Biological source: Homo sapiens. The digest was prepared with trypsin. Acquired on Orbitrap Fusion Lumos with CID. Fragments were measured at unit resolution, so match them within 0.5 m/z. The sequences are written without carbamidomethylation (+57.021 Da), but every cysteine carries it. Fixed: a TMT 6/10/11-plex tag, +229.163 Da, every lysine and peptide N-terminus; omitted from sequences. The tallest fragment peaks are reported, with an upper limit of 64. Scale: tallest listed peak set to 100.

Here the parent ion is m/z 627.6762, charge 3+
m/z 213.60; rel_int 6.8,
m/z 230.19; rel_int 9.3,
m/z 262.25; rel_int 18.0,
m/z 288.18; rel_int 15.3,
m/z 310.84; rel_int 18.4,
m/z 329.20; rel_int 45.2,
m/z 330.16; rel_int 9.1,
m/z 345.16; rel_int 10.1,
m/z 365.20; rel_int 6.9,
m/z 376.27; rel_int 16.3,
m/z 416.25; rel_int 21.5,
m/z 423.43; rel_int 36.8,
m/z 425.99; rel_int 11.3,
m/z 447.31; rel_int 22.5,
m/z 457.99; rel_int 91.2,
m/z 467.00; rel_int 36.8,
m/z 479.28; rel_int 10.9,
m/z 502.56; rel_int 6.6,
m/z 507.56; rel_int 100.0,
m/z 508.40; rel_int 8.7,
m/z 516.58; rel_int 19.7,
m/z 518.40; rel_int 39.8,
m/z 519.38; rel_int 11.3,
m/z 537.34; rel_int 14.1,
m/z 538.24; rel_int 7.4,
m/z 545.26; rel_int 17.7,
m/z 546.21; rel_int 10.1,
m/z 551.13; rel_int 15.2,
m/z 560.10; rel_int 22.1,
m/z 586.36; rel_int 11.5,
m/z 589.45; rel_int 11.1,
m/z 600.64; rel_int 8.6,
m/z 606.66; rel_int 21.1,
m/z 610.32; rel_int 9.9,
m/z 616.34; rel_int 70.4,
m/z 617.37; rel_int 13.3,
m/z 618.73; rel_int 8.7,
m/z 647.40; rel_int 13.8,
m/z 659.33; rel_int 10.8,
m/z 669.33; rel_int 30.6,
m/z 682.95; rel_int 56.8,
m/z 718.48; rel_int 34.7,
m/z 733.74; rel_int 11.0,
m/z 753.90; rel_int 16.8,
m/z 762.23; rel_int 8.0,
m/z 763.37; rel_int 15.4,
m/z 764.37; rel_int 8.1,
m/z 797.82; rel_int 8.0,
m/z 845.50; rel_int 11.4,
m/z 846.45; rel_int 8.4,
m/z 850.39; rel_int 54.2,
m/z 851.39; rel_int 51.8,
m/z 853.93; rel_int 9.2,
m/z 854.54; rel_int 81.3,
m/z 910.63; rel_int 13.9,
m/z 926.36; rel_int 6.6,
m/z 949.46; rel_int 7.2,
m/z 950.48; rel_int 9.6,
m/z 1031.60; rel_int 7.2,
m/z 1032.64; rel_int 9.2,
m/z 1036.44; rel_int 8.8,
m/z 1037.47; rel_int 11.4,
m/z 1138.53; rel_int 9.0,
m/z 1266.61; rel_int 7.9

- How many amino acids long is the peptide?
  A total of 15 residues.

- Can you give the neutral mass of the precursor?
  A neutral mass of 1880.007 Da follows from (m/z − 1.00728) × 3.

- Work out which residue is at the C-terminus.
  Arginine, R.

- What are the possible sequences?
  VPPPPQSVSM[Oxidation]AEQLR (confident)

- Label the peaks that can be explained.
  288.18 [y_2]; 416.25 [y_3]; 545.26 [y_4]; 616.34 [y_5]; 763.37 [y_6]; 850.39 [y_7]; 425.99 [y_7++]; 949.46 [y_8]; 1036.44 [y_9]; 329.20 [b_1]; 213.60 [b_2++]; 310.84 [b_4++]; 845.50 [b_6]; 423.43 [b_6++]; 467.00 [b_7++]; 1031.60 [b_8]; 516.58 [b_8++]; 560.10 [b_9++]; 669.33 [b_11++]; 797.82 [b_13++]; 853.93 [b_14++]; 457.99 [b_7-H2O++]; 507.56 [b_8-H2O++]; 617.37 [y_5 iso1]; 764.37 [y_6 iso1]

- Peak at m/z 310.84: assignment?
  The annotation at m/z 310.84 is b_4++, which stands for the first 4 residues (VPPP), charge 2+.